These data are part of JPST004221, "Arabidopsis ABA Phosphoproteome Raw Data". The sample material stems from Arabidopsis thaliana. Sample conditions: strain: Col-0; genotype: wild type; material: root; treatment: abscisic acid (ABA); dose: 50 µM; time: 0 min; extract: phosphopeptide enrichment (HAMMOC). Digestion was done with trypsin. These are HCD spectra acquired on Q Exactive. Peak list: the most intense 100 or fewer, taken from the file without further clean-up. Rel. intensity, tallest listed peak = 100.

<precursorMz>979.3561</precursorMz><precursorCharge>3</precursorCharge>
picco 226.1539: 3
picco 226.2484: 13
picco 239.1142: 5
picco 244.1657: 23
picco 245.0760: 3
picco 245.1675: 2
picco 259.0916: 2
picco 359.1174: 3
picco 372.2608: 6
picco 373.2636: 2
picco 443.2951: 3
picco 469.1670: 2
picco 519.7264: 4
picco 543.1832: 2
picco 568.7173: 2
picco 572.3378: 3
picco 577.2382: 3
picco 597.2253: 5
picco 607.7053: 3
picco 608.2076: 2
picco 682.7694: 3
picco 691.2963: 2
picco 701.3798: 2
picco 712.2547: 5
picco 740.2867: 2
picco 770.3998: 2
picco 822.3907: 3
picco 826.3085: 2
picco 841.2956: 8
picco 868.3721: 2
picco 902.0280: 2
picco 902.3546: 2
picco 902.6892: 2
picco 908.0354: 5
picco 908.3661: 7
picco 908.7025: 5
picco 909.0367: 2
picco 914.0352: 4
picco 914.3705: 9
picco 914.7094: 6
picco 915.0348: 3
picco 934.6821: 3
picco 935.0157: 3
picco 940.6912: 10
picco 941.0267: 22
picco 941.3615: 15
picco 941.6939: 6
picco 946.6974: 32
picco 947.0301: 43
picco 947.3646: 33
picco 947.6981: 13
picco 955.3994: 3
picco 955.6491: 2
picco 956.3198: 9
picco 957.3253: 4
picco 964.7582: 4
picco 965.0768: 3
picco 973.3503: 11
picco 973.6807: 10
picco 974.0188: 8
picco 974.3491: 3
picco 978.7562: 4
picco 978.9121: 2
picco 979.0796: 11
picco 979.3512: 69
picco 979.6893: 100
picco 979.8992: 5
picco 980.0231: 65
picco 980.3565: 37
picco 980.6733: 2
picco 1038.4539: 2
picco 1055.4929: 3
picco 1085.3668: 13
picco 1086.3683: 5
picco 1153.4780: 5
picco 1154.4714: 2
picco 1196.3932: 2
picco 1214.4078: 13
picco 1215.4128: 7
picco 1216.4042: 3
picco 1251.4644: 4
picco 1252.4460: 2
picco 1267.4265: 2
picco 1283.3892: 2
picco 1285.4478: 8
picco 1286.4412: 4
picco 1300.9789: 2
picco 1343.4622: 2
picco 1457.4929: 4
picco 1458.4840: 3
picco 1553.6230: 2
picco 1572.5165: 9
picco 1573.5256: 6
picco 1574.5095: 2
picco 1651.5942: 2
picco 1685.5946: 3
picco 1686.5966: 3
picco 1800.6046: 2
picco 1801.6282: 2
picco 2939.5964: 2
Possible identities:
  HTDDQDEDEEAGDDIDT[Phospho]SS[Phospho]EEAKPK	95%
Elemental formula: C109H168N30O61P2; Theoretical neutral mass: 2935.0441 Da; Residues the ladder does not order: H1-T2, G12-D13, P24-K25
Matched peaks: y(2)-H2O+ (226.1539), b(2)+ (239.1142), y(2)+ (244.1657), internal DE (245.0760), y(2)+ 13C (245.1675), internal EE (259.0916), internal DDQ (359.1174), y(3)+ (372.2608), y(3)+ 13C (373.2636), y(4)+ (443.2951), b(4)+ (469.1670), y(9)-H3PO4++ (519.7264), b(9)++ (543.1832), y(9)++ (568.7173), y(5)+ (572.3378), y(10)-H3PO4++ (577.2382), b(5)+ (597.2253), b(10)++ (607.7053), b(10)++ 13C (608.2076), y(11)++ (682.7694), y(12)-H3PO4++ (691.2963), y(6)+ (701.3798), b(6)+ (712.2547), y(12)++ (740.2867), y(7)-H3PO4+ (770.3998), y(14)++ (826.3085), b(7)+ (841.2956), y(7)+ (868.3721), precursor-H3PO4+++ (946.6974), precursor-H3PO4+++ 13C (947.0301), precursor-H3PO4+++ 13C2 (947.3646), precursor-H3PO4+++ 13C3 (947.6981), y(8)+ (955.3994), b(8)+ (956.3198), b(8)+ 13C (957.3253), precursor-H2O+++ (973.3503), precursor-H2O+++ 13C (973.6807), precursor-H2O+++ 13C2 (974.0188), precursor-H2O+++ 13C3 (974.3491), precursor+++ (979.3512), precursor+++ 13C (979.6893), precursor+++ 13C2 (980.0231), precursor+++ 13C3 (980.3565), y(9)-H3PO4+ (1038.4539), b(9)+ (1085.3668), b(9)+ 13C (1086.3683), y(10)-H3PO4+ (1153.4780), y(10)-H3PO4+ 13C (1154.4714), b(10)-H2O+ (1196.3932), b(10)+ (1214.4078), b(10)+ 13C (1215.4128), y(10)+ (1251.4644), b(11)-H2O+ (1267.4265), b(11)+ (1285.4478), b(11)+ 13C (1286.4412), b(13)+ (1457.4929), b(13)+ 13C (1458.4840), y(14)-H3PO4+ (1553.6230), b(14)+ (1572.5165), b(14)+ 13C (1573.5256), y(14)+ (1651.5942), b(15)+ (1685.5946), b(15)+ 13C (1686.5966), b(16)+ (1800.6046)